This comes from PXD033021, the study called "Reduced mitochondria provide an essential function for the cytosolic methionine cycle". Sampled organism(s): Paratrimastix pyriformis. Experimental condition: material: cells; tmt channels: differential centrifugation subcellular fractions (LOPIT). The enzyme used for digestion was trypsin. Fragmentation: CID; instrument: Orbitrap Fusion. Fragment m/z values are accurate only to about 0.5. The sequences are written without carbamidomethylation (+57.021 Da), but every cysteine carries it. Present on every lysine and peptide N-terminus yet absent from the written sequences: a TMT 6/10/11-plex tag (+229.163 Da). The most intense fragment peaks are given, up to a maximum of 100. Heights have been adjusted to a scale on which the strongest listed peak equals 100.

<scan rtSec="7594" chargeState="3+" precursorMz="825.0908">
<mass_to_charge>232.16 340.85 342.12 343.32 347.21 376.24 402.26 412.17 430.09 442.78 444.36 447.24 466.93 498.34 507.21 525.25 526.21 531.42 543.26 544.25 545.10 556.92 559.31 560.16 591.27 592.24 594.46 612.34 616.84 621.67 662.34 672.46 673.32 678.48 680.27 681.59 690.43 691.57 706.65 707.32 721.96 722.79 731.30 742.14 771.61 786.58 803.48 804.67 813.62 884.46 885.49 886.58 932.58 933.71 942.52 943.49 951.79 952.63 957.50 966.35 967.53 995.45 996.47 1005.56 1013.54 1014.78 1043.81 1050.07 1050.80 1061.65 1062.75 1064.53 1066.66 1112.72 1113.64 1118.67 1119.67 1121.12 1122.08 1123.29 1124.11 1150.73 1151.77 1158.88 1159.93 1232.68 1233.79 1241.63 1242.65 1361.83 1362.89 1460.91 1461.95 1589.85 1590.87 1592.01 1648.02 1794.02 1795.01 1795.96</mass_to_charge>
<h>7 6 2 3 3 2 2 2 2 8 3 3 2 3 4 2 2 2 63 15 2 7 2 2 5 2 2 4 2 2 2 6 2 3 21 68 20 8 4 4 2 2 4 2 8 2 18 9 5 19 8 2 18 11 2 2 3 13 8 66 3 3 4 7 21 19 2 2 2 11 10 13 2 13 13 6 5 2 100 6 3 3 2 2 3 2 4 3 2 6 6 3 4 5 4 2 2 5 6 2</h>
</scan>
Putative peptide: ITFVLEEGNEVEGFHPVDGR (very strong)
Modified residues: only the fixed ones
Precursor mass error: +0.7 ppm
Species: Paratrimastix pyriformis
Neutral mass: 2472.251 Da
Order not fixed by the main ion series: G13-F14, P16-V17, G19-R20
Peak assignments: y(2) at 232.16, y(6) 2+ at 340.85, b(1) at 343.32, y(3) at 347.21, y(8) 2+ at 442.78, b(2) at 444.36, y(9) 2+ at 507.21, y(5) at 543.26, y(5) 13C at 544.25, y(10) 2+ at 556.92, b(3) at 591.27, b(3) 13C at 592.24, y(11)-H2O 2+ at 612.34, y(12) 2+ at 678.48, y(6) at 680.27, b(10) 2+ at 681.59, b(4) at 690.43, b(4) 13C at 691.57, b(11)-H2O 2+ at 721.96, y(14) 2+ at 771.61, b(5) at 803.48, b(5) 13C at 804.67, y(8) at 884.46, y(8) 13C at 885.49, b(6) at 932.58, b(6) 13C at 933.71, b(15) 2+ at 966.35, y(9)-H2O at 995.45, y(9)-NH3 at 996.47, b(16)-H2O 2+ at 1005.56, y(9) at 1013.54, b(7) at 1061.65, b(17) 2+ at 1064.53, b(18)-H2O 2+ or y(10) at 1112.72, b(8) at 1118.67, b(8) 13C at 1119.67, b(9) at 1232.68, y(11) at 1241.63, y(11) 13C at 1242.65, b(10) at 1361.83, b(10) 13C at 1362.89, b(11) at 1460.91, b(11) 13C at 1461.95, b(12) at 1589.85, b(12) 13C at 1590.87, b(14) at 1794.02, b(14) 13C at 1795.01